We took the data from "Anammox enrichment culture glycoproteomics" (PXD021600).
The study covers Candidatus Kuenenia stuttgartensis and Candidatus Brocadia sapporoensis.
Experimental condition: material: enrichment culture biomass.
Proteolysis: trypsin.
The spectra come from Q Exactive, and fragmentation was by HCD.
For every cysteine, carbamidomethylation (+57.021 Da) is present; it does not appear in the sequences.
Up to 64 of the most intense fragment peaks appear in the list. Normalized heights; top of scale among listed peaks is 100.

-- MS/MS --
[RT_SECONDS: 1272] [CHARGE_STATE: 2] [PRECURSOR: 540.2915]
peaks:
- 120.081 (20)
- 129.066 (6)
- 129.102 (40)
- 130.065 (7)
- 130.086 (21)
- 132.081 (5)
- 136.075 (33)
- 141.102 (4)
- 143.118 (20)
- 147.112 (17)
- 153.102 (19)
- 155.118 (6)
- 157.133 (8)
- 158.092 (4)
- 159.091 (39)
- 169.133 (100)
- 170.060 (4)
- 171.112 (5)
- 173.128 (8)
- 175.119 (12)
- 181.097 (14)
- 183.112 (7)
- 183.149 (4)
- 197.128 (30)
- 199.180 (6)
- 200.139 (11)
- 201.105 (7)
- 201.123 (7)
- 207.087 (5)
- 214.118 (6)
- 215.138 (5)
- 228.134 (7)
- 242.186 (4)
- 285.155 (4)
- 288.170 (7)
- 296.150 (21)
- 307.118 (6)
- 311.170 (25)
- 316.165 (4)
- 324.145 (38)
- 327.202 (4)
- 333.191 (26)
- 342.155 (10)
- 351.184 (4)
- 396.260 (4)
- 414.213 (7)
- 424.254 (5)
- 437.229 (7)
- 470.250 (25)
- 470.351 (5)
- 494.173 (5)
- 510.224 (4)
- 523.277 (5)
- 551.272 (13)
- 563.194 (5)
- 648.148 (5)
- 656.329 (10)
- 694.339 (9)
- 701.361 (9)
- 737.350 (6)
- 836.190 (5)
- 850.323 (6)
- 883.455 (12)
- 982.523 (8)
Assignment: PVNLWHWK, near certain
Chemical formula: C54H74N14O10; Bonds covered: 7 of 7; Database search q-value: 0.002
Interpreted peaks:
147.112 → y1
333.191 → y2
470.250 → y3
656.329 → y4
883.455 → y6
982.523 → y7
197.128 → b2
311.170 → b3
424.254 → b4
129.102 → y1-H2O
130.086 → y1-NH3
316.165 → y2-NH3
169.133 → a2
396.260 → a4
200.139 → internal NL-CO
214.118 → internal VN
228.134 → internal NL
296.150 → internal WH-CO
324.145 → internal WH
327.202 → internal VNL
414.213 → internal NLW
437.229 → internal LWH
510.224 → internal WHW
551.272 → internal NLWH
159.091 → imm W